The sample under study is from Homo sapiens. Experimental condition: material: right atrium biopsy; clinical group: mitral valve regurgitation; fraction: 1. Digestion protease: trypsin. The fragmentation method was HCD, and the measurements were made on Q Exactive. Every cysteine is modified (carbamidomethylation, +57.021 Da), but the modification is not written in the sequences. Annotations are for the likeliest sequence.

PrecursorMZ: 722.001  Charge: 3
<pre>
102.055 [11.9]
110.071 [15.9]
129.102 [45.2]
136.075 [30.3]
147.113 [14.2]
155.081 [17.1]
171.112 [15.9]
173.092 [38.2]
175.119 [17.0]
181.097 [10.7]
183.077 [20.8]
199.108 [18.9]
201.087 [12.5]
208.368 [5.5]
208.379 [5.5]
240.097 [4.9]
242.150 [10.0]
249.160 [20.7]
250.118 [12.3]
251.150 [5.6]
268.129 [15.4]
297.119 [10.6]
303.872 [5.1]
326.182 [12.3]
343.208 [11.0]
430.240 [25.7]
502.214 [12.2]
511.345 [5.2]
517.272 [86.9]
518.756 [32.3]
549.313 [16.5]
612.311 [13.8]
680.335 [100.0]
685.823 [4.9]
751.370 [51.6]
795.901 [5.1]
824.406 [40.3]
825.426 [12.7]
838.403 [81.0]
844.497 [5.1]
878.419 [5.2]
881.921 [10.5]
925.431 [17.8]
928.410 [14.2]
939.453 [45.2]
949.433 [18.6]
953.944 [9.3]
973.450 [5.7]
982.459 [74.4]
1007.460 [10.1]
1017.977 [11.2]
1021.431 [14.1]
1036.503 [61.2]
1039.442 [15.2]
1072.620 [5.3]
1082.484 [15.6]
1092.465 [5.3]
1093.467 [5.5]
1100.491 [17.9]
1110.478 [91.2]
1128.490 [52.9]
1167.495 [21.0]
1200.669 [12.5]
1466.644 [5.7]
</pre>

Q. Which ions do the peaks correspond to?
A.
y1+ +R	175.12
y3+ +PA	343.21
y4+ +S	430.24
y5+ +S	517.27
y6+ +Y	680.34
y7+ +A	751.37
y8+ +S	838.40
y9+ +T	939.45
y10+ +P	1036.50
y10++	518.76
y15++	795.90
y16++ +G	824.41
y17++ +D	881.92
y18++ +S	925.43
y19++ +G	953.94
y20++ +G	982.46
y21++ +A	1017.98
b2+ +EA	201.09
b12+	1128.49
y3-NH3+	326.18
y20-H2O++	973.45
b2-H2O+	183.08
b3-H2O+	240.10
b4-H2O+	297.12
b11-H2O+	1039.44
b12-H2O+	1110.48
b16-H2O+	1466.64
a1+	102.06
a2+	173.09
a12+	1100.49
internal GP	155.08
internal PT-CO	171.11
internal PT-H2O	181.10
internal PT	199.11
Imm-Y	136.08

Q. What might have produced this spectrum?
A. EAGGSDGPRETAPTSAYSSPAR [confident, 99%]

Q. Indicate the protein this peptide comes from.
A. Heat shock 70 kDa protein 12A (HSPA12A, O43301), residues 5 to 26.

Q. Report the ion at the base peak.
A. The identity of the m/z 680.335 peak is y6+: the last 6 residues (YSSPAR), charge 1+.

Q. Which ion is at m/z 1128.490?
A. The peak at m/z 1128.490 is the ion b12+, which here means the first 12 residues (EAGGSDGPRETA), charge 1+.

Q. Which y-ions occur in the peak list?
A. y1, y3, y4, y5, y6, y7, y8, y9, y10, y15, y16, y17, y18, y19, y20 and y21.